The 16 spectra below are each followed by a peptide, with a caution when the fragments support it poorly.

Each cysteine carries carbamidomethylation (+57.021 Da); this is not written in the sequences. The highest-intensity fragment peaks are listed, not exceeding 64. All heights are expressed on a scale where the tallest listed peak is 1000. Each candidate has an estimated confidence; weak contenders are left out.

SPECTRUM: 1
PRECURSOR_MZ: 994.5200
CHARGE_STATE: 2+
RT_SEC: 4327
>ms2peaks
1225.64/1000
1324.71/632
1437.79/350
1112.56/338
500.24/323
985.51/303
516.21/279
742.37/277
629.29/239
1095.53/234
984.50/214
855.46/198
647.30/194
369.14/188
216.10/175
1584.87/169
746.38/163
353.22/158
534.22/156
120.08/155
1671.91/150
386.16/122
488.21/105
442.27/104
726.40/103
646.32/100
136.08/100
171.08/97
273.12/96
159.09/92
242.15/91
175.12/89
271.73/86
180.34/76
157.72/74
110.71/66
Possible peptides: {"QSTSFLVLQEILESEEK[+8.0142]": "99%"}
Elemental formula: C81[13C]6H142N18[15N]2O32
Calculated monoisotopic mass: 1987.0241 Da
Precursor neutral mass: 1987.025 Da
Peak annotations:
120.08 Imm-F
216.10 b2
242.15 int LQ
386.16 b4-H2O
500.24 y4
534.22 b5-NH3
629.29 y5
646.32 b6-H2O
647.30 b6-NH3
742.37 y6
855.46 y7
984.50 y8
985.51 precursor-H2O++
1095.53 y9-NH3
1112.56 y9
1225.64 y10
1324.71 y11
1437.79 y12
1584.87 y13
1671.91 y14

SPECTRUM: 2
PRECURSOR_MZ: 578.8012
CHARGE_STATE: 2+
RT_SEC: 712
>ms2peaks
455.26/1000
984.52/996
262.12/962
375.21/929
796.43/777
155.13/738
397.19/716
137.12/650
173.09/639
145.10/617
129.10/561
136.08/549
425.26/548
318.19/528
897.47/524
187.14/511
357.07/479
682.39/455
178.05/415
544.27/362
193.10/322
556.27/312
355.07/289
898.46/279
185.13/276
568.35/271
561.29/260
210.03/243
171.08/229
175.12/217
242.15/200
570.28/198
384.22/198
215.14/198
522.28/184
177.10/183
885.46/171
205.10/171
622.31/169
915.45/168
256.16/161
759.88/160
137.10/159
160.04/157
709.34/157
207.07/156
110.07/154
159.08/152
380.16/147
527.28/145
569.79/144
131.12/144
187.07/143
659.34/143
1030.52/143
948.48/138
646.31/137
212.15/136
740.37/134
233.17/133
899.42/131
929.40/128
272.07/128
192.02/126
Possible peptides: {"TASTNNIAQAR[+10.0083]": "99%"}
Elemental formula: C39[13C]6H79N13[15N]4O18
Calculated monoisotopic mass: 1155.5872 Da
Precursor neutral mass: 1155.588 Da
Peak annotations:
145.10 a2
173.09 b2
185.13 y1
256.16 y2
384.22 y3
455.26 y4
568.35 y5
569.79 precursor-H2O++
570.28 precursor-NH3++
682.39 y6
796.43 y7
897.47 y8
984.52 y9

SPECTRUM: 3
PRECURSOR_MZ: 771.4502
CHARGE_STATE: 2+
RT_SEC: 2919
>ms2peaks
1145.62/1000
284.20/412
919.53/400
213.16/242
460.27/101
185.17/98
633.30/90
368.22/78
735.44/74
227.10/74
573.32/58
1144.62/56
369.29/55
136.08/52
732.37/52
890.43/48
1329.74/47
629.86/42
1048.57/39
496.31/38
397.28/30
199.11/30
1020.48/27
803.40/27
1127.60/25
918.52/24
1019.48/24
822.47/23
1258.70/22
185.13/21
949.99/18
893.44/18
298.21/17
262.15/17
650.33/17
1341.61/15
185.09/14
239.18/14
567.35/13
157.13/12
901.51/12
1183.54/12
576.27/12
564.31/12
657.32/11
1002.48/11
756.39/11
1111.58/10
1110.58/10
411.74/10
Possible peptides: {"VLALPEPSPAAPTLR[+10.0083]": "99%"}
Elemental formula: C64[13C]6H118N14[15N]4O20
Calculated monoisotopic mass: 1540.8852 Da
Precursor neutral mass: 1540.886 Da
Peak annotations:
185.09 int PS
185.13 y1
185.17 a2
199.11 int PT
213.16 b2
227.10 int PE
284.20 b3
298.21 y2
368.22 y7++
369.29 a4
397.28 b4
411.74 y8++
460.27 y9++
496.31 y4
564.31 y11-H2O++
567.35 y5
573.32 y11++
629.86 y12++
735.44 y7
822.47 y8
901.51 y9-H2O
919.53 y9
1048.57 y10
1145.62 y11
1258.70 y12
1329.74 y13

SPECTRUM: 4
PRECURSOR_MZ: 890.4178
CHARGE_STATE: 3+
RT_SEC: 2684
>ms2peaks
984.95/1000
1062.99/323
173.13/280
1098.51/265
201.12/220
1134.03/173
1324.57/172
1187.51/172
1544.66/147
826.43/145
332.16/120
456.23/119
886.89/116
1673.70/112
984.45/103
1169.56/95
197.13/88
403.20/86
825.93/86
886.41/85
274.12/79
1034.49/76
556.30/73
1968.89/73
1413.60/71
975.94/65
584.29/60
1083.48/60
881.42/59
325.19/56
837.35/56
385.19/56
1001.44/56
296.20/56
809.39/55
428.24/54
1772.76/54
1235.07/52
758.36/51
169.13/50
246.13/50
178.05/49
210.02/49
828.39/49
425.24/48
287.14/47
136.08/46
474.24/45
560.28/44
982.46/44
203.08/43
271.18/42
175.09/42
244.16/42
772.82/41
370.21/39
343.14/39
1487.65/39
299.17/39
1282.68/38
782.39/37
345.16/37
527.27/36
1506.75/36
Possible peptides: {"SIMAAAGVPVVEGYHGEDQSDQCLK[+8.0142]": "99%"}
Elemental formula: C106[13C]6H177N29[15N]2O40S2
Calculated monoisotopic mass: 2668.2353 Da
Precursor neutral mass: 2668.232 Da
Peak annotations:
136.08 Imm-Y
169.13 int VP-CO
173.13 a2
175.09 int MA-CO
197.13 int VP
201.12 b2
203.08 int MA
246.13 int CL-CO
274.12 int CL
296.20 int VPV
299.17 int AAGV
325.19 int AGVP
332.16 b3
345.16 int MAAA
385.19 b4-H2O
403.20 b4
425.24 int PVVE
428.24 y3
456.23 b5-H2O
474.24 b5
527.27 b6-H2O
556.30 y4
584.29 b7-H2O
758.36 y6
772.82 y13++
837.35 y14++
886.41 y7
886.89 y15++
975.94 y17-H2O++
984.95 y17++
1001.44 y8
1034.49 y18++
1062.99 y19++
1098.51 y20++
1134.03 y21++
1169.56 y22++
1187.51 y10
1235.07 y23++
1324.57 y11
1487.65 y12
1544.66 y13
1673.70 y14
1772.76 y15
1968.89 y17

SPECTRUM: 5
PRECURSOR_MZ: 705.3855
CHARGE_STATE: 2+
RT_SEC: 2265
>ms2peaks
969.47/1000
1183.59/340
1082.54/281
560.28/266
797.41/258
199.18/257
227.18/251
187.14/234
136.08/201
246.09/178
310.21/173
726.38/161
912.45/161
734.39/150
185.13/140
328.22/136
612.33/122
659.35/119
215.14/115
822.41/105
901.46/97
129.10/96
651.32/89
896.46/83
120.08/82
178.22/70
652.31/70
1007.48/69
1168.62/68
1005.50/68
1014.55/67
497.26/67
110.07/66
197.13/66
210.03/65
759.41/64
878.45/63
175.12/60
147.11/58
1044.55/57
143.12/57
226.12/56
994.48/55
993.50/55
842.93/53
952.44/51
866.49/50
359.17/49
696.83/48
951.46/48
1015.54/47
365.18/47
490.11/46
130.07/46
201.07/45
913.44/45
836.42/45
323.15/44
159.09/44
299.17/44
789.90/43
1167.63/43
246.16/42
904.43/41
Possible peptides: {"LLTIGDANGEIQR[+10.0083]": "99%"}
Elemental formula: C53[13C]6H102N14[15N]4O21
Calculated monoisotopic mass: 1408.7550 Da
Precursor neutral mass: 1408.756 Da
Peak annotations:
185.13 y1
187.14 int LT-CO
197.13 int LT-H2O
199.18 a2
215.14 int LT
227.18 b2
310.21 b3-H2O
328.22 b3
612.33 y5
726.38 y6
797.41 y7
912.45 y8
952.44 y9-NH3
969.47 y9
1082.54 y10
1183.59 y11

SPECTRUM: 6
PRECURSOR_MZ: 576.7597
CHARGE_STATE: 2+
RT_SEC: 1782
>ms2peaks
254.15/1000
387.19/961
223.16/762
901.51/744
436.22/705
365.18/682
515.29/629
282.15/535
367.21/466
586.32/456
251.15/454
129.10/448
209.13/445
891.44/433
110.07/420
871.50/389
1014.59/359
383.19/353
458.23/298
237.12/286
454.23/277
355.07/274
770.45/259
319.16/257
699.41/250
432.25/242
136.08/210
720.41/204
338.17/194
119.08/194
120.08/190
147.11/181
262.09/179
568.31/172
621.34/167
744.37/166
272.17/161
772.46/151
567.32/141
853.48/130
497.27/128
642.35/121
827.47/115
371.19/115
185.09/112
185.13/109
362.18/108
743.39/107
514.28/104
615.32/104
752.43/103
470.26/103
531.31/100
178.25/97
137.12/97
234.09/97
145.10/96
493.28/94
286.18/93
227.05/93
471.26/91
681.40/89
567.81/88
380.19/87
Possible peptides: {"TCFETFPDK[+8.0142]": "85%", "none of these": "15%"}
Elemental formula: C45[13C]6H73N9[15N]2O17S
Calculated monoisotopic mass: 1151.5049 Da
Precursor neutral mass: 1151.505 Da
Peak annotations:
120.08 Imm-F
137.12 y1-H2O
234.09 a2
262.09 b2
367.21 y3
514.28 y4
615.32 y5
744.37 y6
891.44 y7

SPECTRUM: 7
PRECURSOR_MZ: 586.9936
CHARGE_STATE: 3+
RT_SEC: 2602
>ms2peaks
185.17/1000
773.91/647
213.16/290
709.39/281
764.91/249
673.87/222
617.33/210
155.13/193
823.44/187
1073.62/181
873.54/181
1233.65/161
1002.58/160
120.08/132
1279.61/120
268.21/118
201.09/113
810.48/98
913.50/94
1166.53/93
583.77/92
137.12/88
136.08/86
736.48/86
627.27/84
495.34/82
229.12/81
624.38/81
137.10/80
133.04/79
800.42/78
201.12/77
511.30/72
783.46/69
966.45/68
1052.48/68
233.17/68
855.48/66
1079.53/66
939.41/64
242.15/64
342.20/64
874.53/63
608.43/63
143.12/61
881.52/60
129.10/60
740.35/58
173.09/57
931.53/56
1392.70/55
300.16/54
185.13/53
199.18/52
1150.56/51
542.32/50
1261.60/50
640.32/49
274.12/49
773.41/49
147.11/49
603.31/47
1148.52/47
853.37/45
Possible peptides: {"LVEALCAEHQINLIK[+8.0142]": "99%"}
Elemental formula: C71[13C]6H131N19[15N]2O23S
Calculated monoisotopic mass: 1757.9589 Da
Precursor neutral mass: 1757.959 Da
Peak annotations:
133.04 Imm-C(cam)
137.12 y1-H2O
155.13 y1
173.09 int EA-CO
185.13 int AL
185.17 a2
201.09 int EA
201.12 int VE-CO
213.16 b2
229.12 int VE
242.15 int QI
268.21 y2
274.12 int LC
300.16 int VEA
342.20 b3
495.34 y4
608.43 y5
617.33 y10++
673.87 y11++
709.39 y12++
736.48 y6
764.91 y13-H2O++
773.91 y13++
823.44 y14++
873.54 y7
1002.58 y8
1073.62 y9
1233.65 y10

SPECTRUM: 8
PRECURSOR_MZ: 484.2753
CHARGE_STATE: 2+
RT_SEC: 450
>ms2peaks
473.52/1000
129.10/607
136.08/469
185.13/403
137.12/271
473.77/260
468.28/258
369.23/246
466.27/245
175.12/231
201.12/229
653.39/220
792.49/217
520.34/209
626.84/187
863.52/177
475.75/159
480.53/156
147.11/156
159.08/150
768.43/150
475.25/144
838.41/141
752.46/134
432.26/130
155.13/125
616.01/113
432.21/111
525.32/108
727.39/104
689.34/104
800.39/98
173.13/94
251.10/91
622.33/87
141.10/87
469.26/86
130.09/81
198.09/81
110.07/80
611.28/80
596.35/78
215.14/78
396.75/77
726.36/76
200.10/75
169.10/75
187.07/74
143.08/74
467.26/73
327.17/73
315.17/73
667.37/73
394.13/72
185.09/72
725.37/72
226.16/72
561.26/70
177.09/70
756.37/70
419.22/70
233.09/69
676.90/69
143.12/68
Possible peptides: {"NTVQGFK[+8.0142]R[+10.0083]": "60%", "none of these": "40%"}
Precursor neutral mass: 966.536 Da
Peak annotations:
185.13 y1
198.09 b2-H2O
315.17 b3
525.32 y4
653.39 y5
752.46 y6

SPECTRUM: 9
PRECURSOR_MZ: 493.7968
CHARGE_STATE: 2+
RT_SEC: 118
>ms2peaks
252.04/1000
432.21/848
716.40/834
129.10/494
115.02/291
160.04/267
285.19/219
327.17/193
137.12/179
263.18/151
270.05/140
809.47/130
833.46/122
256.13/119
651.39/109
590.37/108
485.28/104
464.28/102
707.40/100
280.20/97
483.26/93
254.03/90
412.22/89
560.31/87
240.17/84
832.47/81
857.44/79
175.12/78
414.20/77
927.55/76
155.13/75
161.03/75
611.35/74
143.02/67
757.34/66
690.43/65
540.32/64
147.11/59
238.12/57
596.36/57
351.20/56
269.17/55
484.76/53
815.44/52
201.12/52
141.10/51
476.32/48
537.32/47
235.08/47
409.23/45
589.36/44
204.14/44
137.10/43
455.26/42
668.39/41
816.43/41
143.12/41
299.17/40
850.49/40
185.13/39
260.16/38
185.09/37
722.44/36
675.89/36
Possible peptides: {"LR[+10.0083]PVNQNK[+8.0142]": "75%", "none of these": "25%"}
Precursor neutral mass: 985.579 Da
Peak annotations:
137.12 y1-H2O
155.13 y1
263.18 b2-NH3
269.17 y2
280.20 b2
351.20 b6-NH3++
476.32 b4
590.37 b5
707.40 y6
815.44 b7-NH3
832.47 b7

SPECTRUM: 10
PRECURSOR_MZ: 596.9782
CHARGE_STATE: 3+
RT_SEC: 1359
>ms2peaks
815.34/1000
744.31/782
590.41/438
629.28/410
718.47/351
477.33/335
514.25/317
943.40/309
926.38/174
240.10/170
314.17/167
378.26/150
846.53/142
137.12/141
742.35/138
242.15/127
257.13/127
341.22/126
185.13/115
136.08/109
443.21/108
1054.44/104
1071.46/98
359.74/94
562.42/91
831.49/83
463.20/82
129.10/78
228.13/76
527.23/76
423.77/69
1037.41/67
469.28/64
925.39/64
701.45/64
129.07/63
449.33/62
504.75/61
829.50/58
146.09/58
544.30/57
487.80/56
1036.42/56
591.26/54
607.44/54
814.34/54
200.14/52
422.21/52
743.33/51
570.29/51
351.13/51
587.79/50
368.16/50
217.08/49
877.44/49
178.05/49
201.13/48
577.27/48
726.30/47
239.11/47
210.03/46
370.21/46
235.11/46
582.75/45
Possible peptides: {"K[+8.0142]IQVLQQQADDAEER[+10.0083]": "99%"}
Elemental formula: C61[13C]12H123N17[15N]6O28
Calculated monoisotopic mass: 1787.9133 Da
Precursor neutral mass: 1787.913 Da
Peak annotations:
185.13 y1
200.14 int QV-CO
228.13 int QV
242.15 int IQ
257.13 int QQ
314.17 y2
341.22 int IQV
359.74 b6++
370.21 int LQQ
378.26 b3
423.77 b7++
443.21 y3
449.33 a4
463.20 y8-H2O++
469.28 int QVLQ
477.33 b4
487.80 b8++
514.25 y4
527.23 y9-H2O++
562.42 a5
590.41 b5
591.26 y10-H2O++
629.28 y5
701.45 b6-NH3
718.47 b6
726.30 y6-H2O
744.31 y6
815.34 y7
829.50 b7-NH3
846.53 b7
925.39 y8-H2O
926.38 y8-NH3
943.40 y8
1054.44 y9-NH3
1071.46 y9

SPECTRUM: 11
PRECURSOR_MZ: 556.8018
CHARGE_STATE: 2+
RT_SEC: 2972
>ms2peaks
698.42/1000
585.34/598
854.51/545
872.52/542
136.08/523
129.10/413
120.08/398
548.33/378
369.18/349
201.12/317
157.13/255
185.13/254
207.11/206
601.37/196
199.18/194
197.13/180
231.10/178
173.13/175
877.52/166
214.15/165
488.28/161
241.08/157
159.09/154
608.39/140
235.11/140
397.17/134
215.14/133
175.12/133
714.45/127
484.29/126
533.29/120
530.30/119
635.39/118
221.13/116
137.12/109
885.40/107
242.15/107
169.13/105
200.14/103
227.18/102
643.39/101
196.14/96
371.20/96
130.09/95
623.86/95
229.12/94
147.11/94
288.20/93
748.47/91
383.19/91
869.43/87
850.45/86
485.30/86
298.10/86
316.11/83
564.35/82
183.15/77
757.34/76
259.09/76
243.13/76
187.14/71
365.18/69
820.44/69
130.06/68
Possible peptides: {"EEGVLTLWR[+10.0083]": "99%"}
Elemental formula: C44[13C]6H79N9[15N]4O15
Calculated monoisotopic mass: 1111.5901 Da
Precursor neutral mass: 1111.589 Da
Peak annotations:
159.09 Imm-W
185.13 y1
231.10 a2
241.08 b2-H2O
259.09 b2
298.10 b3-H2O
316.11 b3
371.20 y2
397.17 b4-H2O
484.29 y3
585.34 y4
698.42 y5
854.51 y7

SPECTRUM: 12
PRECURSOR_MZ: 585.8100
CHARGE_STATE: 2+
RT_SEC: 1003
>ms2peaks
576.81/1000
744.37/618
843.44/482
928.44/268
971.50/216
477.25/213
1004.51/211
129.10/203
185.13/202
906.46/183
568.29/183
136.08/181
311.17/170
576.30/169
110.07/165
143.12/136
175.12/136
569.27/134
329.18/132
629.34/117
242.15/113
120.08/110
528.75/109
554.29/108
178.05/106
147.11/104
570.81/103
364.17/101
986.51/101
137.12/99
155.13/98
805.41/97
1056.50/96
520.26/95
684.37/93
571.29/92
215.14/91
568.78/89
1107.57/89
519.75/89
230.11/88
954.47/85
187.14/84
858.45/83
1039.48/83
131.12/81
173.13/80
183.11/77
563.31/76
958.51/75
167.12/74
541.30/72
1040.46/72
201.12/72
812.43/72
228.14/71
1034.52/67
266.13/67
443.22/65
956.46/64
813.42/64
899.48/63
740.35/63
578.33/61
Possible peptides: {"R[+10.0083]GGPISFSSSR[+10.0083]": "65%", "none of these": "35%"}
Precursor neutral mass: 1169.605 Da
Peak annotations:
120.08 Imm-F
167.12 y1-H2O
185.13 y1
576.81 precursor-H2O++
578.33 b6
812.43 b8
899.48 b9
958.51 a10
986.51 b10
1004.51 y10

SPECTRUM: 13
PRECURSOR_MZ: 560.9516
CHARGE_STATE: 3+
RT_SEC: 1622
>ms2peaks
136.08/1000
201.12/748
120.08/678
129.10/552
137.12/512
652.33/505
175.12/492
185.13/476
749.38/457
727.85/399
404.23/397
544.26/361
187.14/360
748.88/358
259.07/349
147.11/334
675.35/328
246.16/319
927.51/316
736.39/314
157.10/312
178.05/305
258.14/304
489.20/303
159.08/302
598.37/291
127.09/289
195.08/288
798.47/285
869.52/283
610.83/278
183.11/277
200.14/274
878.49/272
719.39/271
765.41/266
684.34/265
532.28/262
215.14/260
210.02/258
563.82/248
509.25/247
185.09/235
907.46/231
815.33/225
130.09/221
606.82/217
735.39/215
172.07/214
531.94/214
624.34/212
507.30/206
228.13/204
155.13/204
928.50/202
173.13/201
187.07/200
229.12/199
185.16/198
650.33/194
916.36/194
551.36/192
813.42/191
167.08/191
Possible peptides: {"SPFEVSVDK[+8.0142]AQGDASK[+8.0142]": "65%", "none of these": "35%"}
Precursor neutral mass: 1679.833 Da
Peak annotations:
120.08 Imm-F
137.12 y1-H2O
155.13 y1
157.10 a2
167.08 b2-H2O
185.09 b2
531.94 y15+++
532.28 y15+++ M+1
610.83 y12++
675.35 y13++
684.34 y7
748.88 y14++
749.38 y14++ M+1

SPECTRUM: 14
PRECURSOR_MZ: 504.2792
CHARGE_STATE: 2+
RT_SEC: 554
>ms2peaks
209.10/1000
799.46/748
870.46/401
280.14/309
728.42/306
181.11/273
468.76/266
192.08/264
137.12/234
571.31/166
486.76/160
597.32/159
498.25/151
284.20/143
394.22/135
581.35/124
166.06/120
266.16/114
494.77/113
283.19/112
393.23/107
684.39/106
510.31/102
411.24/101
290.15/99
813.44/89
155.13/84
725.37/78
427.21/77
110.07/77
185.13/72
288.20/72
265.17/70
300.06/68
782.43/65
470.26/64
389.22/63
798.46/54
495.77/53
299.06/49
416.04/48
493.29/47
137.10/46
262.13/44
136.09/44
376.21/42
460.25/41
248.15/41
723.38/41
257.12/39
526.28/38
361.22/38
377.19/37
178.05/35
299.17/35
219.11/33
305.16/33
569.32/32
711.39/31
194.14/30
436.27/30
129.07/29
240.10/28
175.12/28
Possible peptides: {"AHAFAVQQK[+8.0142]": "99%"}
Elemental formula: C39[13C]6H70N12[15N]2O12
Calculated monoisotopic mass: 1006.5440 Da
Precursor neutral mass: 1006.544 Da
Peak annotations:
110.07 Imm-H
137.12 y1-H2O
155.13 y1
181.11 a2
209.10 b2
219.11 int AF
257.12 int QQ
262.13 b3-H2O
265.17 y2-H2O
266.16 y2-NH3
280.14 b3
283.19 y2
290.15 int AFA
299.17 int AVQ
389.22 int AFAV
393.23 y3-H2O
394.22 y3-NH3
411.24 y3
427.21 b4
460.25 y8-NH3++
468.76 y8++
493.29 y4-NH3
495.77 precursor-NH3++
498.25 b5
510.31 y4
569.32 a6
581.35 y5
597.32 b6
711.39 y6-NH3
725.37 b7
728.42 y6
782.43 y7-NH3
799.46 y7

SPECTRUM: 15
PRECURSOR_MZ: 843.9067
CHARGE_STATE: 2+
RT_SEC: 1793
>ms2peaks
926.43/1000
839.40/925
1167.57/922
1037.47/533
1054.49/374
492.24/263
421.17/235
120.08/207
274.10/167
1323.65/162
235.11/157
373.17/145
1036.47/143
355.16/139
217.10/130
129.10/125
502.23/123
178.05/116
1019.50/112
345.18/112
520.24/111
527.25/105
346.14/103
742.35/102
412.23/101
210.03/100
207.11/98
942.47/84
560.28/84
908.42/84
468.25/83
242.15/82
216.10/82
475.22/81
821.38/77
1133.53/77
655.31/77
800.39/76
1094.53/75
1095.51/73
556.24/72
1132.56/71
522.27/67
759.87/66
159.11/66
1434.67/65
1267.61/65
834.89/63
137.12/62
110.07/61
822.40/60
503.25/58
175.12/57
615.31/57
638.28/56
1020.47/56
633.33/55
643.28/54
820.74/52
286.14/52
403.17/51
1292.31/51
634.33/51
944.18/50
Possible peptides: {"FSEGVLQSPSQDQEK[+8.0142]": "99%"}
Elemental formula: C65[13C]6H111N17[15N]2O28
Calculated monoisotopic mass: 1685.7988 Da
Precursor neutral mass: 1685.799 Da
Peak annotations:
120.08 Imm-F
137.12 y1-H2O
207.11 a2
216.10 int QS
217.10 b2-H2O
235.11 b2
242.15 int LQ
274.10 int SEG
286.14 int EGV
346.14 b3-H2O
373.17 int SEGV
403.17 b4-H2O
412.23 y3
421.17 b4
492.24 a5
502.23 b5-H2O
520.24 b5
527.25 y4
615.31 b6-H2O
633.33 b6
638.28 y5-NH3
655.31 y5
742.35 y6
821.38 y7-H2O
834.89 precursor-H2O++
839.40 y7
908.42 y8-H2O
926.43 y8
1036.47 y9-H2O
1037.47 y9-NH3
1054.49 y9
1167.57 y10
1323.65 y12
1434.67 y13-H2O

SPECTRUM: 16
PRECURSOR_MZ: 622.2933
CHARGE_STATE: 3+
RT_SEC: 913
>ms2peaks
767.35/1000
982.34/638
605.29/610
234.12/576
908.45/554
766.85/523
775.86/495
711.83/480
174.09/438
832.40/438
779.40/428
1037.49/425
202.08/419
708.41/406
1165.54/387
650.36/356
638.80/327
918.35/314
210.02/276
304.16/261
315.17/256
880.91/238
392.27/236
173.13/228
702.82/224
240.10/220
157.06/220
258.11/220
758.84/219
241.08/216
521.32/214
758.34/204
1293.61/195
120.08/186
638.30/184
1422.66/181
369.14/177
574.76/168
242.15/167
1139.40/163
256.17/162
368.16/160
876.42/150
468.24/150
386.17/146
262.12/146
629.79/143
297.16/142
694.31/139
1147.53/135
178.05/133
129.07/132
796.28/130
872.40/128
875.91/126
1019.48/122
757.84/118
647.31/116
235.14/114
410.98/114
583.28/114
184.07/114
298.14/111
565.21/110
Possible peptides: {"NSLQEQQEEEEEAR[+10.0083]K[+8.0142]": "99%"}
Elemental formula: C61[13C]12H119N17[15N]6O33
Calculated monoisotopic mass: 1863.8565 Da
Precursor neutral mass: 1863.858 Da
Peak annotations:
174.09 a2
184.07 b2-H2O
202.08 b2
240.10 int QE-H2O
242.15 int LQ
258.11 int QE
297.16 b3-H2O
298.14 b3-NH3
315.17 b3
368.16 int QEQ-H2O
386.17 int QEQ
392.27 y3
521.32 y4
574.76 y9-NH3++
583.28 y9++
638.30 y10-H2O++
638.80 y10-NH3++
647.31 y10++
650.36 y5
702.82 y11-H2O++
711.83 y11++
766.85 y12-H2O++
767.35 y12-NH3++
775.86 y12++
779.40 y6
832.40 y13++
875.91 y14++
876.42 y14++ M+1
908.45 y7
1019.48 y8-H2O
1037.49 y8
1147.53 y9-H2O
1165.54 y9
1293.61 y10

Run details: The sample was prepared from Homo sapiens. The study asks how the stress granule nucleator G3BP1 partitions mRNAs and proteins under arsenite-induced oxidative stress in prostate cancer PC-3 cells. For proteomics, APEX proximity labelling compared heavy SILAC cells expressing APEX-G3BP1 with light SILAC cells expressing empty APEX vector, with or without arsenite. Biotinylated proteins were pulled down with streptavidin and the light and heavy samples were mixed per run. Recorded for this sample: strain: PC-3; material: cells; extract: streptavidin pull-down of APEX-biotinylated proteins; silac mix: light empty-vector APEX control and heavy APEX-G3BP1. The sample was digested using trypsin. Spectra were acquired by HCD fragmentation; the instrument was Orbitrap Fusion Lumos.